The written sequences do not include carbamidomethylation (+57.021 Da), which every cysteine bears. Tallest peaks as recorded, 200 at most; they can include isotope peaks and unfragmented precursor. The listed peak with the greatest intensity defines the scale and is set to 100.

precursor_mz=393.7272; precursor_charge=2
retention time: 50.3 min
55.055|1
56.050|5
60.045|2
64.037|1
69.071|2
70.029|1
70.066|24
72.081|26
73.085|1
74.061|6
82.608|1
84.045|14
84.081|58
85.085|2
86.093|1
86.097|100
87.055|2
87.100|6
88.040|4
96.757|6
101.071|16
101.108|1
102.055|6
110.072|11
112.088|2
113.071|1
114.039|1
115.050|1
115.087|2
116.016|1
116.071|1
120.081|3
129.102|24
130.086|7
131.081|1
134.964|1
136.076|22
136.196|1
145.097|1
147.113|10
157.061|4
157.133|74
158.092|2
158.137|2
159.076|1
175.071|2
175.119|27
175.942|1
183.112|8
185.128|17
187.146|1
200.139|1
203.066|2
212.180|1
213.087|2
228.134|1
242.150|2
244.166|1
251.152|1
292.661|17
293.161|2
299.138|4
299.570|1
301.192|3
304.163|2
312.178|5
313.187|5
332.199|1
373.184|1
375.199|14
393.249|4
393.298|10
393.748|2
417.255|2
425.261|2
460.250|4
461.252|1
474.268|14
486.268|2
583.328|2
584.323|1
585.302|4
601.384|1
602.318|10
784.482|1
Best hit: AIQVAER
Match confidence: 95%
Chemical formula: C33H59N11O11 | Calculated mass: 785.4396 Da | Error: +0.4 ppm | Matched intensity: 55% | Backbone bonds with an ion: 5 of 6 | Protein match: HP domain-containing protein (TRIADDRAFT_29352, B3S5C5) | Observed mass: 785.440 Da
Matched peaks:
86.097,imm(L/I)
157.133,a2
175.119,y1
72.081,imm(V)
292.661,y5-H2O^2
185.128,b2
101.071,imm(Q)
474.268,y4
375.199,y3
84.045,imm(E-H2O)
102.055,imm(E)
87.100,imm(L/I) isotope
313.187,b3
585.302,y5-NH3
293.161,y5-H2O^2 isotope
242.150,internal-IQ
112.088,imm(R-NH3)
158.092,y1-NH3
304.163,y2
158.137,a2 isotope
200.139,internal-QV-CO
228.134,internal-QV
73.085,imm(V) isotope

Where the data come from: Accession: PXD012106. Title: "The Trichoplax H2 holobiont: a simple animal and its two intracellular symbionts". The sample was prepared from Trichoplax sp. H2. Experimental condition: material: whole animals. Protein cleavage by trypsin. Instrument: Q Exactive (fragmentation by HCD).